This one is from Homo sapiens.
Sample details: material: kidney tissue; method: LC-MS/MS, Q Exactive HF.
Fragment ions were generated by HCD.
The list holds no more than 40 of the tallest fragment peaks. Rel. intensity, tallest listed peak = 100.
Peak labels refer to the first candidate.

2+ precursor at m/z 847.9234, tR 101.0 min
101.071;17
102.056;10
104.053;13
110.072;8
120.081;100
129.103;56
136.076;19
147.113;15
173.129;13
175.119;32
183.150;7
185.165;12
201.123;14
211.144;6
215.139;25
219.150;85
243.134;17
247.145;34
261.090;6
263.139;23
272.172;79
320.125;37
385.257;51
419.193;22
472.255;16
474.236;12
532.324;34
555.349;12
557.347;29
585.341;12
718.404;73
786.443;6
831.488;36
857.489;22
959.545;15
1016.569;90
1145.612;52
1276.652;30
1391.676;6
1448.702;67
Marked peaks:
175.119	y1
272.172	y2
385.257	y3
532.324	y4
718.404	y5
831.488	y6
959.545	y7
1016.569	y8
1145.612	y9
1276.652	y10
1391.676	y11
1448.702	y12
247.145	b2
419.193	b4
219.150	a2
183.150	int. LP-CO
211.144	int. LP
261.090	int. ME
320.125	int. FGD
101.071	imm. Q
102.056	imm. E
104.053	imm. M
120.081	imm. F
Best match: VFGDMEGQIWFLPR [near certain, 99%]
Modifications: none
Chemical formula: C80H115N19O20S
Calculated monoisotopic mass: 1693.8286 Da
Matched intensity: 74%
Bonds covered: 12 of 13
Taxon: Homo sapiens
Observed mass: 1693.832 Da